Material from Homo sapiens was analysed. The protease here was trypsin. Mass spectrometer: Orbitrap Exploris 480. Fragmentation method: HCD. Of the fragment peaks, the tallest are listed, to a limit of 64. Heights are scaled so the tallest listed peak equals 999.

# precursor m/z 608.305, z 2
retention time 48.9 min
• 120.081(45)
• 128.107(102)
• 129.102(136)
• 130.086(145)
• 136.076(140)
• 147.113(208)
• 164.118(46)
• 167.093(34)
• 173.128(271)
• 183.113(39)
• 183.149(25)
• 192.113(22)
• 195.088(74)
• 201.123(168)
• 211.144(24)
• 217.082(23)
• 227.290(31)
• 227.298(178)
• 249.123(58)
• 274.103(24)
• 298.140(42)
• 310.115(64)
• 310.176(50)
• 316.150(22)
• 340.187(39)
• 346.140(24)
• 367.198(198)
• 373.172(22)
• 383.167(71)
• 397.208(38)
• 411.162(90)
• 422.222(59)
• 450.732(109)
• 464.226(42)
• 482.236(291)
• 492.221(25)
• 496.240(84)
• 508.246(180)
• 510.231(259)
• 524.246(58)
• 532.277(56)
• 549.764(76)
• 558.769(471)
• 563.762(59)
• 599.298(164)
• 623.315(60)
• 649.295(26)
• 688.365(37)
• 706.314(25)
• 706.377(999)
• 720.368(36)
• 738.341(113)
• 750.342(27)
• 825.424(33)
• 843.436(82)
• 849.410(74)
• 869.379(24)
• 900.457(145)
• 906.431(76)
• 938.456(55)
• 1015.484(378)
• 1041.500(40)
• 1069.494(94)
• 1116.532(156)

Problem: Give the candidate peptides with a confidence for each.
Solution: VTDGHPLEGYK
Confidence: 0.99

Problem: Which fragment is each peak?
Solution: 147.113 y1; 310.176 y2; 367.198 y3; 496.240 y4; 706.377 y6; 843.436 y7; 422.222 y7++; 900.457 y8; 450.732 y8++; 1015.484 y9; 508.246 y9++; 1116.532 y10; 558.769 y10++; 201.123 b2; 316.150 b3; 373.172 b4; 510.231 b5; 720.368 b7; 849.410 b8; 906.431 b9; 1069.494 b10; 129.102 y1-H2O; 130.086 y1-NH3; 688.365 y6-H2O; 825.424 y7-H2O; 549.764 y10-H2O++; 183.113 b2-H2O; 298.140 b3-H2O; 492.221 b5-H2O; 173.128 a2; 482.236 a5; 1041.500 a10; 599.298 parent-H2O++; 167.093 int(GH-CO); 183.149 int(PL-CO); 195.088 int(GH); 211.144 int(PL); 217.082 int(TD); 274.103 int(TDG); 310.115 int(DGH); 340.187 int(PLE); 397.208 int(PLEG); 411.162 int(TDGH); 136.076 immonium Y

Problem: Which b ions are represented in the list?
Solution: b2, b3, b4, b5, b7, b8, b9 and b10.

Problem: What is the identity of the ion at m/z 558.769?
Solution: m/z 558.769: y10++, the last 10 residues (TDGHPLEGYK), charge 2+.